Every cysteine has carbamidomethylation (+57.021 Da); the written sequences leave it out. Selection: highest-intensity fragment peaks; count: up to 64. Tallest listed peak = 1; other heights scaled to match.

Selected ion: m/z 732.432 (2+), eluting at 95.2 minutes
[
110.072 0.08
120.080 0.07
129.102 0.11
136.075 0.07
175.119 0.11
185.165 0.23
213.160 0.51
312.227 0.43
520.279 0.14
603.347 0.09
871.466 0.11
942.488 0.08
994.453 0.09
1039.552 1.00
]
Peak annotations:
175.119  y1 +R
871.466  y9
1039.552  y11 +PA
520.279  y11(2+)
213.160  b2 +VL
312.227  b3 +V
185.165  a2
Rank 1: VLVLPASGPLSGPTR
Conf.: 0.90
Calculated mass: 1462.8508 Da
Intensity explained: 81%
Backbone bonds with an ion: 5 of 14
Species: Chlamydomonas reinhardtii
Precursor neutral mass: 1462.849 Da

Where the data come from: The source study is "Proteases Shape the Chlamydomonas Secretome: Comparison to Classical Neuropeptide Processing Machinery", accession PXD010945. The biological material was derived from Chlamydomonas reinhardtii. Conditions of this sample: material: soluble secretome of mating gametes; extract: SDS-PAGE gel slice, tryptic digest. Proteolytic enzyme: trypsin. Spectrometer: Orbitrap Fusion.